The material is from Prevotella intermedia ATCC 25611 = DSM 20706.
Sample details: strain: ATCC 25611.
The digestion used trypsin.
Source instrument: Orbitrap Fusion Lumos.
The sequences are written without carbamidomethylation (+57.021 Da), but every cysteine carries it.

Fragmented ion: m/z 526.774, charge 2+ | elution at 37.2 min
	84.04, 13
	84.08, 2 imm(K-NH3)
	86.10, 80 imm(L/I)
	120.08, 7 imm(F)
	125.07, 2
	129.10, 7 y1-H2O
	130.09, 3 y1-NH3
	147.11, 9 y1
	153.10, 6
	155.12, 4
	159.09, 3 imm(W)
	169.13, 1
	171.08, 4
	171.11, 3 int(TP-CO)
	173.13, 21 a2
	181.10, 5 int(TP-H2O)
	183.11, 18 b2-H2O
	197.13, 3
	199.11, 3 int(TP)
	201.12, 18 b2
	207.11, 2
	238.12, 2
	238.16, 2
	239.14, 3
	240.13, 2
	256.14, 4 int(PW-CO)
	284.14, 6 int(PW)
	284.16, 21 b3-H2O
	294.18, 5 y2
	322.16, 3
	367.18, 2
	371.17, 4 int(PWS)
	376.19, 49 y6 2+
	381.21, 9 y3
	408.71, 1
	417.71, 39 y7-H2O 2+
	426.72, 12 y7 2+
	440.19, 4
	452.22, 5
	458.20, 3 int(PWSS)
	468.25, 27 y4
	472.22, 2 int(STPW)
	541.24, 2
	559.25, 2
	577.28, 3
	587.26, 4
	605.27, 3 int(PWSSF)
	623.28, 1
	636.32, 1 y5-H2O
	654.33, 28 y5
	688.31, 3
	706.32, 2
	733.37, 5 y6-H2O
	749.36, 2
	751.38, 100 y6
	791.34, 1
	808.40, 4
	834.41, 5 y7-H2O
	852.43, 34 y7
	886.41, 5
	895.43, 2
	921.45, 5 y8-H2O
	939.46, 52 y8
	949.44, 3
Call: ISTPWSSFK - 0.99
Modifications: none
Molecular formula: C50H73N11O14
Monoisotopic mass: 1051.5338 Da
Matched intensity: 87%
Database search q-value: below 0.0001
Order not fixed by the main ion series: none